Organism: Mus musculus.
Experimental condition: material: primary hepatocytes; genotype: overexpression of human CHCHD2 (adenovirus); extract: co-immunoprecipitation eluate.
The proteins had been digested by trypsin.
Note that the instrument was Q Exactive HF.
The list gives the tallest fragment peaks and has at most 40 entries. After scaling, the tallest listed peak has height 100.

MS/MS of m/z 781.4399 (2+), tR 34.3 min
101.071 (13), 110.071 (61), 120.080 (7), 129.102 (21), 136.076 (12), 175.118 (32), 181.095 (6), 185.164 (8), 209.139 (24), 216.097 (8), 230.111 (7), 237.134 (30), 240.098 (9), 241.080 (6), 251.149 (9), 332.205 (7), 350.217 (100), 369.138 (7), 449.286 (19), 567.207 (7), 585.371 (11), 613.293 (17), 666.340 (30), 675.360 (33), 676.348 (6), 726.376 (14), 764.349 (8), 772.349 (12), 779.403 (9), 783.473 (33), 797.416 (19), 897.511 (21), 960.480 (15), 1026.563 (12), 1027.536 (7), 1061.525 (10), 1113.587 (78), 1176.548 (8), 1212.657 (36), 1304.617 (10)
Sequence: VLHVSENPTPLTVR [firm]
Modifications: none
Calculated monoisotopic mass: 1560.8624 Da
Matched intensity: 69%
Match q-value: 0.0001
Protein: Leucine-rich repeat-containing protein 47 (Lrrc47, Q505F5)
Location: 310-323
Taxon: Mus musculus
Ions assigned:
101.071 13 ?
110.071 61 imm. H
120.080 7 ?
129.102 21 ?
136.076 12 ?
175.118 32 y1
181.095 6 ?
185.164 8 a2
209.139 24 internal-HV-CO
216.097 8 ?
230.111 7 ?
237.134 30 internal-HV
240.098 9 ?
241.080 6 ?
251.149 9 internal-LH
332.205 7 b3-H2O
350.217 100 b3
369.138 7 ?
449.286 19 b4
567.207 7 ?
585.371 11 y5
613.293 17 ?
666.340 30 ?
675.360 33 y12 2+
676.348 6 ?
726.376 14 ?
764.349 8 ?
772.349 12 ?
779.403 9 b7
783.473 33 y7
797.416 19 ?
897.511 21 y8
960.480 15 b9-NH3
1026.563 12 y9
1027.536 7 ?
1061.525 10 ?
1113.587 78 y10
1176.548 8 ?
1212.657 36 y11
1304.617 10 ?